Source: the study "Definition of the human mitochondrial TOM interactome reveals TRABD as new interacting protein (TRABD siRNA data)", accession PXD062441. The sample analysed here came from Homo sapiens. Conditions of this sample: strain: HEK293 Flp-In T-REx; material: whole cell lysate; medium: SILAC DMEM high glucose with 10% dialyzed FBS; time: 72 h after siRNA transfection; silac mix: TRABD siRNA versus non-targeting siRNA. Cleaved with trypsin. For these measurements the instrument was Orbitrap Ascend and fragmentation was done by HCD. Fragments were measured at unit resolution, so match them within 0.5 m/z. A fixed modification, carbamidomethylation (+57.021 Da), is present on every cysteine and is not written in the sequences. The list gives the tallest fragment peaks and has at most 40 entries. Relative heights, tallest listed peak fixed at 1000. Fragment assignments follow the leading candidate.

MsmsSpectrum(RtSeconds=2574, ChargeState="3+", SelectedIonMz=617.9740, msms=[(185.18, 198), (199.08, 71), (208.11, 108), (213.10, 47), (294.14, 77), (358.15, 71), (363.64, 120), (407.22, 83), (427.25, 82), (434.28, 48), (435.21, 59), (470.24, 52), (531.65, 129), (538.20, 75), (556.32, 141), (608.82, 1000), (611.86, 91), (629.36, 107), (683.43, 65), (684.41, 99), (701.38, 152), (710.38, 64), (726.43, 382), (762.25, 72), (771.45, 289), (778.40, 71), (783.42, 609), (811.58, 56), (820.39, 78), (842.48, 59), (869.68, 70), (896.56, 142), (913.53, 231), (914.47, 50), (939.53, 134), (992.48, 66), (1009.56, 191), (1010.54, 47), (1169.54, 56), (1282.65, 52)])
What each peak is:
185.18	y(1) +R(+10.01)
427.25	y(3) +IE
556.32	y(4) +E
684.41	y(5) +Q
771.45	y(6) +S
842.48	y(7) +A
939.53	y(8) +P
470.24	y(8)++
1169.54	y(10) +DD
1282.65	y(11) +L
710.38	y(12)++ +H
820.39	y(14)++ +YG
213.10	b(2) +IV
683.43	b(6)
913.53	b(8) +DD
1010.54	b(9) +P
701.38	y(12)-H2O++
811.58	y(14)-H2O++
992.48	b(9)-H2O
914.47	b(8) M+1
Hits:
  IVYGHLDDPASQEIER(+10.01): 99%
Modified residues: a heavy SILAC label on R16
Precursor error: -2.0 ppm
Cleavages seen: 11 of 15
From protein: Aconitate hydratase, mitochondrial (ACO2, Q99798)
Position in protein: 69-84
Precursor neutral mass: 1850.900 Da
Order taken from the database: I1-V2, Y3-G4, I14-E15